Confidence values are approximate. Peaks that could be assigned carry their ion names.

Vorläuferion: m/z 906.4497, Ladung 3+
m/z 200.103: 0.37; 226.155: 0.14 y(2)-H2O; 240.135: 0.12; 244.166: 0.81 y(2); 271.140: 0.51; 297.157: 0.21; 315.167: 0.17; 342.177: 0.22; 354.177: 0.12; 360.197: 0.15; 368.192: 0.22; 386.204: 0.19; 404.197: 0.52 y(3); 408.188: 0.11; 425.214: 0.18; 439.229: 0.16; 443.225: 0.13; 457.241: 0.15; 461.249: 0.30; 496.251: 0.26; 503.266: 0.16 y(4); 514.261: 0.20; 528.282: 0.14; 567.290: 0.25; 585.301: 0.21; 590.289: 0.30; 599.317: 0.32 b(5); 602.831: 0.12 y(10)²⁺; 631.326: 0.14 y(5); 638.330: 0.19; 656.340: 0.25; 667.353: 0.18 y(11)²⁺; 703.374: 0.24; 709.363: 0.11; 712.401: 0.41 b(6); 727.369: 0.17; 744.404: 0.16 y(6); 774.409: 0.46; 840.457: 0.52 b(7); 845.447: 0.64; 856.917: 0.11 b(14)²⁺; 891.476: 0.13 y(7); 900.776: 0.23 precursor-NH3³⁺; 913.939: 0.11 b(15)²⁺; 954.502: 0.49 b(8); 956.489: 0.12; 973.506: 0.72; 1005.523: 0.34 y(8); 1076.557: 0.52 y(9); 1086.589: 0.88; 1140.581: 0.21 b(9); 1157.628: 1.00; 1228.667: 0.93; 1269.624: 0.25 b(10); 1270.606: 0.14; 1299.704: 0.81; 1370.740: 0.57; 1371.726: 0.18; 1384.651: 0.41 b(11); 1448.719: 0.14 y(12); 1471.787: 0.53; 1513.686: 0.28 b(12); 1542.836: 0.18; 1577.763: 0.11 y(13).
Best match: RAEEILQNWEDEKANFLQVC[Carbamidomethyl]PK (99%)
Monoisotopic mass: 2716.3279 Da | Share of listed intensity explained: 35% | Protein: Glutamate synthase [NADPH] large chain (Pden_0488, A1AZA6) | Organism: Paracoccus denitrificans | Order not shown by the fragments: R1-I5, P21-K22
Looks chimeric with: AQAATAAAALQAAIETGGAR (2+), giving 200.103 b(2) | 271.140 b(3) | 342.177 b(4) | 360.197 y(4) | 443.225 b(5) | 461.249 y(5) | 514.261 b(6) | 585.301 b(7) | 590.289 y(6) | 656.340 b(8) | 703.374 y(7) | 774.409 y(8) | 845.447 y(9) | 973.506 y(10) | 1086.589 y(11) | 1157.628 y(12) | 1228.667 y(13) | 1299.704 y(14) | 1370.740 y(15) | 1471.787 y(16)

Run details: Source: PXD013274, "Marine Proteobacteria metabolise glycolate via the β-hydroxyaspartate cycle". The analysed material came from Paracoccus denitrificans PD1222. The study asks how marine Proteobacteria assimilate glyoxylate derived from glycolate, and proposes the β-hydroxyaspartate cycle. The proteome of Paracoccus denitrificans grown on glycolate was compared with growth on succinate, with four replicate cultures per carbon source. Recorded for this sample: strain: PD1222; material: cells; time: mid-exponential phase; extract: SDS lysate, tryptic peptides (SP3). Digest: trypsin. The experiment used Q Exactive as its mass spectrometer.